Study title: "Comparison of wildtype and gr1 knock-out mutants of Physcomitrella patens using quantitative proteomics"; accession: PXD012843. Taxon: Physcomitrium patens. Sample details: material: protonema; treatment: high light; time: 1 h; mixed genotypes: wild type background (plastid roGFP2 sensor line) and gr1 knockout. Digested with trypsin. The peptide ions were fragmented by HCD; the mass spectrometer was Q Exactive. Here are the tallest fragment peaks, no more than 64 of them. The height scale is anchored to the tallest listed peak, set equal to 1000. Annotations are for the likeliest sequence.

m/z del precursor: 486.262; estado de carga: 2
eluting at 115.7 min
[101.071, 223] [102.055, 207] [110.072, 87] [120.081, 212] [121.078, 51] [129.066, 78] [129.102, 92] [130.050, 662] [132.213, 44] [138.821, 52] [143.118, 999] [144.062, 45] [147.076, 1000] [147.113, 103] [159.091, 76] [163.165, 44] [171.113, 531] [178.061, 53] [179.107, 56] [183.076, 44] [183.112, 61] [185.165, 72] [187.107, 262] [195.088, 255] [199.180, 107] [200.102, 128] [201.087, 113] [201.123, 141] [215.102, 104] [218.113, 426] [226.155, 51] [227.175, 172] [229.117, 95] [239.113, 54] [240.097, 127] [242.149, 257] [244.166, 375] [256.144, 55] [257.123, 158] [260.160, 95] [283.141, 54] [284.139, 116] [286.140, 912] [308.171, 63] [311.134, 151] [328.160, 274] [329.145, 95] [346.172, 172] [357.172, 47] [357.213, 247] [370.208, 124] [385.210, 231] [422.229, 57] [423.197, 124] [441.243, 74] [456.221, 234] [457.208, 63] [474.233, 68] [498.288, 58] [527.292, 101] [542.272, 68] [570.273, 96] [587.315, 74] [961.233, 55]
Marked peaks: immonium Q (101.071); y1-H2O (129.066); y1-NH3 (130.050); a2 (143.118); y1 (147.076); b2 (171.113); int. DV-CO (187.107); y2-H2O (200.102); y2-NH3 (201.087); int. LD-CO (201.123); int. DV (215.102); y2 (218.113); int. LD (229.117); int. IQ (242.149); int. QQ (257.123); b3 (286.140); y3-H2O (328.160); y3-NH3 (329.145); y3 (346.172); a4 (357.213); int. IQQ (370.208); b4 (385.210); int. IQQA (441.243); y4-H2O (456.221); y4-NH3 (457.208); y4 (474.233); b5 (498.288); y5 (587.315)
Possible identities:
1. GLDVIQQAQ - 99%
Monoisotopic mass: 970.5084 Da | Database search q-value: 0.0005 | Observed mass: 970.509 Da